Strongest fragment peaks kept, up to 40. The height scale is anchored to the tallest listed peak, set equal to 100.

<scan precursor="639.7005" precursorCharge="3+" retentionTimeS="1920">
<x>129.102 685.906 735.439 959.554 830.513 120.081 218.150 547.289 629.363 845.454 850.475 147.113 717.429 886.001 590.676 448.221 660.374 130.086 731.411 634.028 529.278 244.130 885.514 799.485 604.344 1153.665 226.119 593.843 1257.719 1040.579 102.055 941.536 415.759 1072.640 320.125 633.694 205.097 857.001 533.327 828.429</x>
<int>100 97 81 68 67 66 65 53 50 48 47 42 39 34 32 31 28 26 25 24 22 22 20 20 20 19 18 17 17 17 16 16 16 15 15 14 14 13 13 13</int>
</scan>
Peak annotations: y1 +K = 147.113; y2 +A = 218.150; y5 +RTE = 604.344; y6 +L = 717.429; y7 +L = 830.513; y7^2 = 415.759; y8 +E = 959.554; y9 +L = 1072.640; y10^2 +N = 593.843; y11 +A = 1257.719; y11^2 = 629.363; y12^2 +I = 685.906; y14^2 +KV = 799.485; y14^3 = 533.327; y15^2 +D = 857.001; y16^2 +G = 885.514; y16^3 = 590.676; b2 +FG = 205.097; b3 +D = 320.125; b4 +K = 448.221; b5 +V = 547.289; b6 +I = 660.374; b7 +A = 731.411; b8 +N = 845.454; b15^2 = 850.475; b16^2 +A = 886.001; y1-18 = 129.102; y1-17 = 130.086; y8-18 = 941.536; b5-18 = 529.278; b8-17 = 828.429; p-18^3 = 633.694; p-17^3 = 634.028; internal DK = 244.130; immonium E = 102.055; immonium F = 120.081
Sequence: FGDKVIANLELLRTEAK
Est. probability: 99%
PTMs: none
Formula: C86H145N23O26
Bonds covered: 14 of 16
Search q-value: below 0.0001
Source protein: Putative arsenical pump-driving ATPase (arsA, Q6M0V5)
Position in protein: 302-318
Organism: Methanococcus maripaludis
Precursor neutral mass: 1916.080 Da
Order not shown by the fragments: R13-E15

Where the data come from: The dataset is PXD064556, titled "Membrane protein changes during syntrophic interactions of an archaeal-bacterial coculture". Organisms in this study: Nitratidesulfovibrio vulgaris str. Hildenborough and Methanococcus maripaludis S2. Sample details: treatment: monoculture; material: whole cells; medium: CCMA medium, anaerobic, 37 °C; time: stationary phase. Proteolysis was carried out with trypsin. Instrument: Orbitrap Exploris 480, HCD.